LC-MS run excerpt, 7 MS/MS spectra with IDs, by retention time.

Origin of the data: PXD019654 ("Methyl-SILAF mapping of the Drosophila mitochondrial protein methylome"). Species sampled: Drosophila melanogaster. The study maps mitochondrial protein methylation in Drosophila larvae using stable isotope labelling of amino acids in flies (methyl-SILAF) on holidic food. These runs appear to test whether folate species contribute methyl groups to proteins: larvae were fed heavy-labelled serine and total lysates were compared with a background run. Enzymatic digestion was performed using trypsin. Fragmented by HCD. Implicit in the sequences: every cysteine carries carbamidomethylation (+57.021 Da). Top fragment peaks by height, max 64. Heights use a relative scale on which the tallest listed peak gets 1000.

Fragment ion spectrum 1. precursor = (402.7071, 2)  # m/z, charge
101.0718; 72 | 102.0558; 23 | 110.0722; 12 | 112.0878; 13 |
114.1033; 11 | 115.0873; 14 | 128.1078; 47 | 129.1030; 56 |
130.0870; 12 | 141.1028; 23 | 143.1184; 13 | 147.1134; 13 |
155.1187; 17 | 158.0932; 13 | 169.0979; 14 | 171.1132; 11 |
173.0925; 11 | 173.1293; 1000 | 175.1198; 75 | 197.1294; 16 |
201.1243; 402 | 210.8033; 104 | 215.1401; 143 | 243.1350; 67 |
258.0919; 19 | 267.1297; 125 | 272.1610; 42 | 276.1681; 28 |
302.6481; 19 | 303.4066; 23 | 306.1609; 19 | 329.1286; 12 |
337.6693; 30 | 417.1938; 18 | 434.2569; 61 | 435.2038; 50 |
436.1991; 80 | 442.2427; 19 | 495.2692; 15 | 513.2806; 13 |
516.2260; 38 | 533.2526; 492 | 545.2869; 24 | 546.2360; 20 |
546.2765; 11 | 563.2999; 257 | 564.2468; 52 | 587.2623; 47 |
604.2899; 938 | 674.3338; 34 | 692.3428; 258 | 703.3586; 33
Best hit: TVAPCTR
Reliability: very high
Chemical formula: C32H57N11O11S | Monoisotopic mass: 803.3960 Da
Matched peaks:
- 175.1198: y1
- 276.1681: y2
- 436.1991: y3
- 533.2526: y4
- 267.1297: y4++
- 604.2899: y5
- 302.6481: y5++
- 703.3586: y6
- 201.1243: b2
- 272.1610: b3
- 158.0932: y1-NH3
- 516.2260: y4-NH3
- 587.2623: y5-NH3
- 173.1293: a2
- 141.1028: int AP-CO
- 143.1184: int VA-CO
- 169.0979: int AP
- 171.1132: int VA
- 258.0919: int PC
- 329.1286: int APC
- 112.0878: imm(R-NH3)

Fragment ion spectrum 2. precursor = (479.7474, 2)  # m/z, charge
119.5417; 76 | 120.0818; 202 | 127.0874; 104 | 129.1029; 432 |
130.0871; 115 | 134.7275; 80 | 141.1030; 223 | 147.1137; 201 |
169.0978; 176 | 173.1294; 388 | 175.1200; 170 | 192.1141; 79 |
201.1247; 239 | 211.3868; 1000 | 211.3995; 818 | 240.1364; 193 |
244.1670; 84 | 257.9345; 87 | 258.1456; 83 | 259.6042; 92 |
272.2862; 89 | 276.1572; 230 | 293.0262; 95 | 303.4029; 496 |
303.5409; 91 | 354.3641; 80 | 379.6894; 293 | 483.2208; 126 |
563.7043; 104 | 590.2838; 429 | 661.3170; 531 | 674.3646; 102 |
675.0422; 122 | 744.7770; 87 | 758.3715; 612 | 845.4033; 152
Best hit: ISPAANEEK
Reliability: very high
Chemical formula: C40H67N11O16 | Monoisotopic mass: 957.4767 Da
Matched peaks:
- 147.1137: y1
- 276.1572: y2
- 590.2838: y5
- 661.3170: y6
- 758.3715: y7
- 379.6894: y7++
- 845.4033: y8
- 201.1247: b2
- 129.1029: y1-H2O
- 130.0871: y1-NH3
- 258.1456: y2-H2O
- 173.1294: a2
- 240.1364: int PAA
- 483.2208: int PAANE

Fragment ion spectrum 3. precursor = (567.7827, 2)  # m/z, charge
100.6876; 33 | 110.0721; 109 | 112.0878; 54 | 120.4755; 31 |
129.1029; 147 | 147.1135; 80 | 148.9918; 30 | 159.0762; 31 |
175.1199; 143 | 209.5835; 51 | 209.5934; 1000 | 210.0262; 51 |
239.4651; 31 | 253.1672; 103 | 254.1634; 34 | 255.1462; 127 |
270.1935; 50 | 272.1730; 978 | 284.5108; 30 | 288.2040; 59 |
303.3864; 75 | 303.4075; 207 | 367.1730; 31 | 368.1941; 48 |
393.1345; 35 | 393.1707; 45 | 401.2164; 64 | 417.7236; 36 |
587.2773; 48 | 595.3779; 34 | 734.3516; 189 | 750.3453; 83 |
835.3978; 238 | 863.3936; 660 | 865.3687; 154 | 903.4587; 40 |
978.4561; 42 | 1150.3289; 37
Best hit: LRDYGEEPR
Reliability: very high
Chemical formula: C48H75N15O17 | Monoisotopic mass: 1133.5465 Da
Matched peaks:
- 175.1199: y1
- 272.1730: y2
- 401.2164: y3
- 587.2773: y5
- 750.3453: y6
- 865.3687: y7
- 270.1935: b2
- 734.3516: b6
- 863.3936: b7
- 254.1634: y2-H2O
- 255.1462: y2-NH3
- 253.1672: b2-NH3
- 368.1941: b3-NH3
- 835.3978: a7
- 112.0878: imm(R-NH3)

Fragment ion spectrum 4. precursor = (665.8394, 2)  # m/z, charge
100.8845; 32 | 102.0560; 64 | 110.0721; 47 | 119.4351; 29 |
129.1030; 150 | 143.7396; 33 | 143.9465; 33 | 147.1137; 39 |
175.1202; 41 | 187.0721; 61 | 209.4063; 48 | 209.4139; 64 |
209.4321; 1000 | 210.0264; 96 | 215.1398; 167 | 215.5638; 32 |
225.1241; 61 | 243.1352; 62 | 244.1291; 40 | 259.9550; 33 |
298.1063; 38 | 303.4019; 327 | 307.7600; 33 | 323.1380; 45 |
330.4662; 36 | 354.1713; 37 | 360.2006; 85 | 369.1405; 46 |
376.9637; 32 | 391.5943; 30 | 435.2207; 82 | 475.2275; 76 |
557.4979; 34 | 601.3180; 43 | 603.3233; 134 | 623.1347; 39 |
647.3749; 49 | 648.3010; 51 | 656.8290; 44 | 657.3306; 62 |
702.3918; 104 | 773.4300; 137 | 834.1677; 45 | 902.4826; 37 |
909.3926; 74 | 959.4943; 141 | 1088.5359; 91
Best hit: ELEGEAVKDANR
Reliability: very high
Chemical formula: C54H91N17O22 | Monoisotopic mass: 1329.6525 Da
Matched peaks:
- 175.1202: y1
- 360.2006: y3
- 475.2275: y4
- 603.3233: y5
- 702.3918: y6
- 773.4300: y7
- 959.4943: y9
- 1088.5359: y10
- 601.3180: y11++
- 243.1352: b2
- 225.1241: b2-H2O
- 354.1713: b3-H2O
- 102.0560: a1
- 215.1398: a2
- 656.8290: p-H2O++
- 657.3306: p-H2O++ iso1

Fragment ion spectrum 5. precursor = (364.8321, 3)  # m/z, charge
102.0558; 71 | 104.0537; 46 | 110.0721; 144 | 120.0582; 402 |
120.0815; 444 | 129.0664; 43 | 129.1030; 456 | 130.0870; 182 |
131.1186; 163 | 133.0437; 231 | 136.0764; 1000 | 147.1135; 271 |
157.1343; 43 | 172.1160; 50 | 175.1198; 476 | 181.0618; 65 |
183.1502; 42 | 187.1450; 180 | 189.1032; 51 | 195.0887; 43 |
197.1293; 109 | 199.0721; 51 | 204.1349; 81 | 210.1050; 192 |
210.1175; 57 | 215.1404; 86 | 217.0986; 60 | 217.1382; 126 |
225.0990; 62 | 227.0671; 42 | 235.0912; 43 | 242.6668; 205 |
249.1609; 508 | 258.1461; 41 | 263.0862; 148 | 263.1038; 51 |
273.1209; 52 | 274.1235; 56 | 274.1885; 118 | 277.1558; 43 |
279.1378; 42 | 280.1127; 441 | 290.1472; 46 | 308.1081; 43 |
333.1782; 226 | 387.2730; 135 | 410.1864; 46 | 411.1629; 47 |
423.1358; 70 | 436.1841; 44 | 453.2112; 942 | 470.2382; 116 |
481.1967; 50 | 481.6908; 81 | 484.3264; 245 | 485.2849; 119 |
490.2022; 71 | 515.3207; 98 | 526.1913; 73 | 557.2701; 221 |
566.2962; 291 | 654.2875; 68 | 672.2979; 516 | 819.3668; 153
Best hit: ICFDSHGEK
Reliability: very high
Chemical formula: C46H69N13O16S | Monoisotopic mass: 1091.4706 Da
Matched peaks:
- 147.1135: y1
- 333.1782: y3
- 470.2382: y4
- 557.2701: y5
- 279.1378: y5++
- 672.2979: y6
- 819.3668: y7
- 410.1864: y7++
- 490.2022: y8++
- 274.1235: b2
- 129.1030: y1-H2O
- 130.0870: y1-NH3
- 258.1461: y2-H2O
- 453.2112: y4-NH3
- 654.2875: y6-H2O
- 481.1967: y8-H2O++
- 481.6908: y8-NH3++
- 411.1629: int SHGE
- 423.1358: int CFD
- 102.0558: imm(E)
- 110.0721: imm(H)
- 120.0815: imm(F)
- 133.0437: imm(C(cam))

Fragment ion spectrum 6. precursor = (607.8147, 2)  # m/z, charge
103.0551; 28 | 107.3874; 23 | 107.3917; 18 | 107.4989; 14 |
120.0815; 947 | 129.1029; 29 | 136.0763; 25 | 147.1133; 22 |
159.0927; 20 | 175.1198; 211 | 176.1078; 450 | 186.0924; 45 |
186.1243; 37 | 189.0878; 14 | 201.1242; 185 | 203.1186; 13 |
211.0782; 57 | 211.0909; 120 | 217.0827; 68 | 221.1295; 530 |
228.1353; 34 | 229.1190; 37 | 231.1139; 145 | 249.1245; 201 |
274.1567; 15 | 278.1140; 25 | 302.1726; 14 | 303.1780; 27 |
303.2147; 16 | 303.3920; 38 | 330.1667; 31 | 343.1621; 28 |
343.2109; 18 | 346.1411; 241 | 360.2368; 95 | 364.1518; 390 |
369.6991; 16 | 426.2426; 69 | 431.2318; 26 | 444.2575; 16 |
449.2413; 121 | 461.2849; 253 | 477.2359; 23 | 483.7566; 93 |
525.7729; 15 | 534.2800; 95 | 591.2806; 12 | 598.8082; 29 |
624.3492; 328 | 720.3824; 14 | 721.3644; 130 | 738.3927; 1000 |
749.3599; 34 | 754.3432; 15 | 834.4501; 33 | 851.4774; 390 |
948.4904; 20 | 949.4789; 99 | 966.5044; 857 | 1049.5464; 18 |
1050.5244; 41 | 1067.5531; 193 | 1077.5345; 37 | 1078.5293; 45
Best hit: FTDINYTGKR
Reliability: very high
Chemical formula: C54H83N15O17 | Monoisotopic mass: 1213.6091 Da
Matched peaks:
- 175.1198: y1
- 303.2147: y2
- 360.2368: y3
- 461.2849: y4
- 624.3492: y5
- 738.3927: y6
- 369.6991: y6++
- 851.4774: y7
- 426.2426: y7++
- 966.5044: y8
- 483.7566: y8++
- 1067.5531: y9
- 534.2800: y9++
- 249.1245: b2
- 364.1518: b3
- 477.2359: b4
- 591.2806: b5
- 754.3432: b6
- 343.2109: y3-NH3
- 444.2575: y4-NH3
- 720.3824: y6-H2O
- 721.3644: y6-NH3
- 834.4501: y7-NH3
- 948.4904: y8-H2O
- 949.4789: y8-NH3
- 1049.5464: y9-H2O
- 1050.5244: y9-NH3
- 231.1139: b2-H2O
- 346.1411: b3-H2O
- 221.1295: a2
- 449.2413: a4
- 598.8082: p-H2O++
- 186.1243: int GK
- 189.0878: int TD-CO
- 201.1242: int DI-CO
- 217.0827: int TD
- 228.1353: int IN
- 229.1190: int DI
- 278.1140: int NY
- 330.1667: int TDI
- 343.1621: int DIN
- 120.0815: imm(F)
- 136.0763: imm(Y)

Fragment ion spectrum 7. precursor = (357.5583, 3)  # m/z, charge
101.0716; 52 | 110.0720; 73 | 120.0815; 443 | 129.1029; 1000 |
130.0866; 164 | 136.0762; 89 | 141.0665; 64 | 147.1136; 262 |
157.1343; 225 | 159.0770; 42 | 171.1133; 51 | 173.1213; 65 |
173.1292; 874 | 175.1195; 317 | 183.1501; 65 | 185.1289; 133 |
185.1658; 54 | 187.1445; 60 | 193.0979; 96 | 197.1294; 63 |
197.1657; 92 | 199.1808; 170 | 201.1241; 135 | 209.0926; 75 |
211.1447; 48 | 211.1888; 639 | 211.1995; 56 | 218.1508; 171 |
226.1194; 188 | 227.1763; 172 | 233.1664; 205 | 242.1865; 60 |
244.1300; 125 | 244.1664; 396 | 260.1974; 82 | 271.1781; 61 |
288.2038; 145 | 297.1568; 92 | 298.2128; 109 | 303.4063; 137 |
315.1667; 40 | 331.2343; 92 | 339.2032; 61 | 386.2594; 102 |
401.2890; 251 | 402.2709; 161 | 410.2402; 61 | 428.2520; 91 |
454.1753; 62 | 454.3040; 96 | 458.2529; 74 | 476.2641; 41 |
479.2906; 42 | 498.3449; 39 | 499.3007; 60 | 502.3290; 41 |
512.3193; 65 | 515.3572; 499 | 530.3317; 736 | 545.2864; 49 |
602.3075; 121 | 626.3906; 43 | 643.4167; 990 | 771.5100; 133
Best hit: LADKLEIIR
Reliability: very high
Chemical formula: C48H87N13O14 | Monoisotopic mass: 1069.6495 Da
Matched peaks:
- 175.1195: y1
- 288.2038: y2
- 401.2890: y3
- 530.3317: y4
- 643.4167: y5
- 771.5100: y6
- 386.2594: y6++
- 479.2906: y8++
- 185.1289: b2
- 428.2520: b4
- 271.1781: y2-NH3
- 512.3193: y4-H2O
- 626.3906: y5-NH3
- 410.2402: b4-H2O
- 157.1343: a2
- 315.1667: int ADK